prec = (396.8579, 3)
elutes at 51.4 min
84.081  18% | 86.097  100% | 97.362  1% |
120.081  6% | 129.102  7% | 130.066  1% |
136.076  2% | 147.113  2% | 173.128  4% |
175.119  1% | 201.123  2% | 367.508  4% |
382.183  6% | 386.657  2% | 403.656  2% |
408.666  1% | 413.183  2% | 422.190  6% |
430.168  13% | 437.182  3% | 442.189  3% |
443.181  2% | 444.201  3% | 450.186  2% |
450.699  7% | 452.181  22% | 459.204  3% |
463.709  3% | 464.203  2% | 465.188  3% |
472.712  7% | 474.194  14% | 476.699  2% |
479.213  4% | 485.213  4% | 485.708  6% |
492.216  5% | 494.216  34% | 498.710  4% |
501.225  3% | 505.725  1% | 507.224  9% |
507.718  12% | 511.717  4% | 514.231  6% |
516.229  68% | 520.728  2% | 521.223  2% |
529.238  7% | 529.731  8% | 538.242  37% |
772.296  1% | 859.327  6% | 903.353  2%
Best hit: IMEEEGLDPR
Certainty: 65%
Neutral mass: 1187.552 Da
Peak assignments: 86.10 -> imm L/I | 175.12 -> y1 | 463.71 -> y8-H2O++ | 464.20 -> y8-NH3++ | 472.71 -> y8++ | 485.21 -> b4-H2O | 529.24 -> y9-H2O++ | 529.73 -> y9-NH3++ | 538.24 -> y9++

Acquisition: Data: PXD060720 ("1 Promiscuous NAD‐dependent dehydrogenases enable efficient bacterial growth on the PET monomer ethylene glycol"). The sample derives from Paracoccus denitrificans SD1. The sample: material: cells. Proteolytic enzyme: trypsin. Fragmentation was carried out by HCD, with Orbitrap Exploris 480 as the instrument.